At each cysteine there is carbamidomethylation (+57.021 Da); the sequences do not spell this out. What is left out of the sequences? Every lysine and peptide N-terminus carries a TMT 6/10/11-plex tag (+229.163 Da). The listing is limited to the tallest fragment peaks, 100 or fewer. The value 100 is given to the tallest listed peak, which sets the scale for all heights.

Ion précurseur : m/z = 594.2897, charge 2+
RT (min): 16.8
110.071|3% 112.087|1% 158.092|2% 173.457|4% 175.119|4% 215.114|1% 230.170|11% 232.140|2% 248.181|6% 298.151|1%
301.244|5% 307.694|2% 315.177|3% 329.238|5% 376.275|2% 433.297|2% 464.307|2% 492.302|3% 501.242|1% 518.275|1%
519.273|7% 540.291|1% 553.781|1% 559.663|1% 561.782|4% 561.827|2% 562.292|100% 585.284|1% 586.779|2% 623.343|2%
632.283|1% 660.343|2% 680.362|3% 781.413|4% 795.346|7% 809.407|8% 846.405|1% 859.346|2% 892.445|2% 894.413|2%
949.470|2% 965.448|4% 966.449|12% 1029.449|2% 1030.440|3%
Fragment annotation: {"y1": 175.119, "y2": 232.140, "y7": 859.346, "b1": 329.238, "b2": 492.302, "b3": 623.343, "b4": 680.362, "b5": 809.407, "y1-NH3": 158.092, "y2-NH3": 215.114, "y3-CH4SO": 315.177, "y5-CH4SO": 501.242, "y6-CH4SO": 632.283, "y7-CH4SO": 795.346, "b6-CH4SO": 892.445, "b7-CH4SO": 949.470, "a1": 301.244, "a2": 464.307, "a5": 781.413, "parent-CH4SO^2": 562.292, "parent-H2O^2": 585.284, "imm R-NH3": 112.087, "tag ion": 230.170}
Candidates, best first:
* VYMGEM(ox)GR (0.99)
Mods: oxidation on M6
Chemical formula: C47[13C]4H83N12[15N]O15S2
Monoisotopic mass: 1186.5678 Da
Matched intensity: 72%
Bonds covered: 7 of 7
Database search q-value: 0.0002
Protein: NADPH--cytochrome P450 reductase (POR, P16435)
Protein positions: 258-265
Organism: Homo sapiens
Order not shown by the fragments: none

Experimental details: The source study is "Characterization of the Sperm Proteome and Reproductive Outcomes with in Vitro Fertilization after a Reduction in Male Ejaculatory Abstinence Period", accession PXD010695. Taxon: Homo sapiens. Experimental condition: material: sperm from semen; clinical group: normal. Proteolysis: trypsin. Instrument used: Orbitrap Fusion. Fragmentation used: HCD.